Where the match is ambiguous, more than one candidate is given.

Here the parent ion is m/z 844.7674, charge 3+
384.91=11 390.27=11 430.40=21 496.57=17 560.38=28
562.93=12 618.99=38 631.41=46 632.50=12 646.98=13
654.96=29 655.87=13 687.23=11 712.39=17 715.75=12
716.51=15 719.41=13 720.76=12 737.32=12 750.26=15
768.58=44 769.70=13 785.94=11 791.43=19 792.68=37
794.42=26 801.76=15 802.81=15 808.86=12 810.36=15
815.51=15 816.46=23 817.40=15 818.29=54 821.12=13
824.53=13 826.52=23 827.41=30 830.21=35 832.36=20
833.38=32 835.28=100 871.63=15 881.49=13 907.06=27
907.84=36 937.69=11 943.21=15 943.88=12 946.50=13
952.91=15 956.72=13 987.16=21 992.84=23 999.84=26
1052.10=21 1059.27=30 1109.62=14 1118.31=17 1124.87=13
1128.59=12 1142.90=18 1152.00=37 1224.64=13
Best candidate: SGENFK[Carbamidomethyl]LLYDLADQLHAAVGASR
Chance of being right: 0.65
Alternative assignments: [Carbamidomethyl]-SGENFKLLYDLADQLHAAVGASR, probability 0.15; SGE[Carbamidomethyl]NFKLLYDLADQLHAAVGASR, probability 0.05; something unlisted, probability 0.15
Source protein: Electron transfer flavoprotein subunit alpha, mitochondrial (Etfa, Q99LC5)
Location: 227-249
Species: Mus musculus
Identified fragments, assuming the first: 384.91 [y8(2+)] | 390.27 [y4] | 560.38 [y6] | 562.93 [y11(2+)] | 631.41 [y7] | 632.50 [y7 13C] | 654.96 [y13(2+)] | 712.39 [y14(2+)] | 768.58 [y8] | 769.70 [y8 13C] | 815.51 [b7-H2O] | 826.52 [b14(2+)] | 833.38 [b7] | 881.49 [y9] | 907.06 [y17(2+)] | 946.50 [b8] | 987.16 [b17(2+)] | 999.84 [y18(2+)] | 1109.62 [b9] | 1224.64 [b10]

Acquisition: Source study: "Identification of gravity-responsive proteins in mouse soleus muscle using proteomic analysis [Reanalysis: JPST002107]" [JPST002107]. Material from Mus musculus was analysed. Proteins were digested with trypsin. Precursors were fragmented using CID; instrument: LTQ Orbitrap Elite. Fragment tolerance: 0.5 m/z.